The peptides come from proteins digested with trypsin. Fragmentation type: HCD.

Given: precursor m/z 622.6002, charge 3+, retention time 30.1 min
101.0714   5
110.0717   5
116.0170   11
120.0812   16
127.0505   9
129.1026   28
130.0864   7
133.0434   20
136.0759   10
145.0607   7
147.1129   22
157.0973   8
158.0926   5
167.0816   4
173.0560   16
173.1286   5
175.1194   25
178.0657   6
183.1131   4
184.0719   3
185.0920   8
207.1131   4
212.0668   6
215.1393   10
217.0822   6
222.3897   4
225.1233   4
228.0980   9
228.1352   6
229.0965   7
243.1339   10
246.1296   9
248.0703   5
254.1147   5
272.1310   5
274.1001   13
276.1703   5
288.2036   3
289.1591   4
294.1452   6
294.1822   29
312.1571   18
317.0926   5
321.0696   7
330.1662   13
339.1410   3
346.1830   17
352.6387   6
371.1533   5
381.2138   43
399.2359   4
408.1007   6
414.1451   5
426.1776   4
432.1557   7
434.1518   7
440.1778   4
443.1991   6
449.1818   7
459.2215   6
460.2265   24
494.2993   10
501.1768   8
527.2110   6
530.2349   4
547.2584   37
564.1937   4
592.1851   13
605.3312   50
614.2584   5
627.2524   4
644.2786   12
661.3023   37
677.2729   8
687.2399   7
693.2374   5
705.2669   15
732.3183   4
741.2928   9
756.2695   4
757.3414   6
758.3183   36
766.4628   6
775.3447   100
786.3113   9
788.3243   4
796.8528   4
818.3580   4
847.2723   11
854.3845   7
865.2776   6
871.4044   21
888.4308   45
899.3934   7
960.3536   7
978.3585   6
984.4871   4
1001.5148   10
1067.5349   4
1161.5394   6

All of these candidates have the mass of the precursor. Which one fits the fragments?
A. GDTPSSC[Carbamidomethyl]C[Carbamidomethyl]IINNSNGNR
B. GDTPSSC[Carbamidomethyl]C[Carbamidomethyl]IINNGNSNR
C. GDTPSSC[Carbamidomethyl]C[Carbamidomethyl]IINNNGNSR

GDTPSSC[Carbamidomethyl]C[Carbamidomethyl]IINNSNGNR, listed as A.

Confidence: very high, 99%
Peaks accounted for: 775.3447 [y7]; 888.4308 [y8]; 547.2584 [y5]; 661.3023 [y6]; 758.3183 [y7-NH3]; 175.1194 [y1]; 460.2265 [y4]; 871.4044 [y8-NH3]; 133.0434 [imm(C(cam))]; 346.1830 [y3]; 173.0560 [b2]; 705.2669 [int PSSC[Carbamidomethyl]C[Carbamidomethyl]I]; 274.1001 [b3]; 592.1851 [int PSSC[Carbamidomethyl]C[Carbamidomethyl]]; 644.2786 [y6-NH3]; 847.2723 [b8-H2O]; 1001.5148 [y9]; 157.0973 [int PS-CO]; 185.0920 [int PS]; 321.0696 [int C[Carbamidomethyl]C[Carbamidomethyl]]; 960.3536 [b9-H2O]; 687.2399 [b7-H2O]; 432.1557 [int PSSC[Carbamidomethyl]]; 145.0607 [a2]; 434.1518 [int C[Carbamidomethyl]C[Carbamidomethyl]I]; 1161.5394 [y10]; 408.1007 [int SC[Carbamidomethyl]C[Carbamidomethyl]]; 443.1991 [y4-NH3]; 228.1352 [int IN]; 757.3414 [y7-H2O]; 978.3585 [b9]; 865.2776 [b8]; 527.2110 [b6-H2O]; 217.0822 [int DT]; 248.0703 [int SC[Carbamidomethyl]]; 371.1533 [b4]; 158.0926 [y1-NH3]; 272.1310 [y2-NH3]; 796.8528 [y14^2+]; 440.1778 [b5-H2O]; 167.0816 [int PS-H2O]; 788.3243 [y14-NH3^2+]; 289.1591 [y2]; 530.2349 [y5-NH3]; 984.4871 [y9-NH3]